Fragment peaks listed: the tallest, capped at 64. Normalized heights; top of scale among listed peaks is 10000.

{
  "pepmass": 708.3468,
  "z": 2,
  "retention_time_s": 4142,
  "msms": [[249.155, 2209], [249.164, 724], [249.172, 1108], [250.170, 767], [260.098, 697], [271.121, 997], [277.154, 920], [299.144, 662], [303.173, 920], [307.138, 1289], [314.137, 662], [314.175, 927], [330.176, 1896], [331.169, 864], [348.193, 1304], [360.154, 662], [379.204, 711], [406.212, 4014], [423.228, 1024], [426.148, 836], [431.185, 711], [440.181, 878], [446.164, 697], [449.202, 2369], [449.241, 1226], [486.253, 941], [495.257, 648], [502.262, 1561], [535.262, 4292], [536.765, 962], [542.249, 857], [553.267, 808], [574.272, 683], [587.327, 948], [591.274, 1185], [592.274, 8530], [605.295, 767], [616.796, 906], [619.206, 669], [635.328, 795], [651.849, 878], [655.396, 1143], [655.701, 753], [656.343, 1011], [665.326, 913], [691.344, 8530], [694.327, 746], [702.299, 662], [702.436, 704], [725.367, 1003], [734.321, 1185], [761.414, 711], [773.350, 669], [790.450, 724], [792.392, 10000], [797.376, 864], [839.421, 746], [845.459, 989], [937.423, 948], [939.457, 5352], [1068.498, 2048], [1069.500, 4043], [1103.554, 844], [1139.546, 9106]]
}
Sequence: YLAEFTVGEVC(+57.02)K
Conf.: 99%
Calculated mass: 1414.6803 Da; Error: -0.9 ppm; Bond coverage: 9 of 11; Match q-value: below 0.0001; Source protein: Checkpoint signal transducer rad25 (rad25, P42657); Residues: 132-143; Order not shown by the fragments: Y1-L2, C11-K12
Fragment matches:
- a2+, 249.164
- b2+, 277.154
- y2+, 307.138
- b3-H2O+, 330.176
- b3+, 348.193
- y3+, 406.212
- AEFT internal, 449.202
- y4+, 535.262
- y5-H2O+, 574.272
- y5+, 592.274
- y6+, 691.344
- y7+, 792.392
- y8+, 939.457
- y9+, 1068.498
- y10+, 1139.546

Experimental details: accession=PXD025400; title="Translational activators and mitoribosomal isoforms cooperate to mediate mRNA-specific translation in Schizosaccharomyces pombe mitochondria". The origin of the sample is Schizosaccharomyces pombe 927. Sample details: material: mitochondria; extract: anti-cMyc immunoprecipitate. Digestion enzyme: trypsin. For these measurements the instrument was timsTOF Pro.